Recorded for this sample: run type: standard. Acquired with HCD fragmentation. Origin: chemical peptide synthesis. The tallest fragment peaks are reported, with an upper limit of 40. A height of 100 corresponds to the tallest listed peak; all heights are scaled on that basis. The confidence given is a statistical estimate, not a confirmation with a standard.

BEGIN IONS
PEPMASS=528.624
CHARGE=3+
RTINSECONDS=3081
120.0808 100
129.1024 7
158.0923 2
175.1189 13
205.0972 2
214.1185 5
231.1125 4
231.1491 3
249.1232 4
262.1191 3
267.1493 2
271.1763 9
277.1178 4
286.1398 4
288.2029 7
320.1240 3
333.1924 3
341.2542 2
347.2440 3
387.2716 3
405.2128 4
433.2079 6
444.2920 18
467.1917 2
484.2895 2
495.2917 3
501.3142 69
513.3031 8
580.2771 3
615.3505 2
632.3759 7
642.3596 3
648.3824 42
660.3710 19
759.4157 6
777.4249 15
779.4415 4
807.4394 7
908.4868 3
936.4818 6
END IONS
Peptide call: KVLGDFFEFGGVLR (0.99)
Mods: none
Calculated monoisotopic mass: 1582.8508 Da
Cleavages seen: 10 of 13
Neutral mass: 1582.850 Da
Order not shown by the fragments: K1-L3, G4-D5
Peak identities: 120.08: imm. F, 158.09: y1-17, 175.12: y1, 205.10: int(FG), 214.12: int(GGV), 249.12: int(FE-28), 262.12: int(FGG), 271.18: y2-17, 277.12: int(FE), 286.14: int(LGD), 288.20: y2, 320.12: int(GDF), 341.25: b3, 387.27: y3, 433.21: int(LGDF), 444.29: y4, 467.19: int(GDFF), 484.29: y5-17, 495.29: b5-18, 501.31: y5, 513.30: b5, 632.38: a6, 642.36: b6-18, 648.38: y6, 660.37: b6, 759.42: y7-18, 777.42: y7, 779.44: a7, 807.44: b7, 908.49: a8, 936.48: b8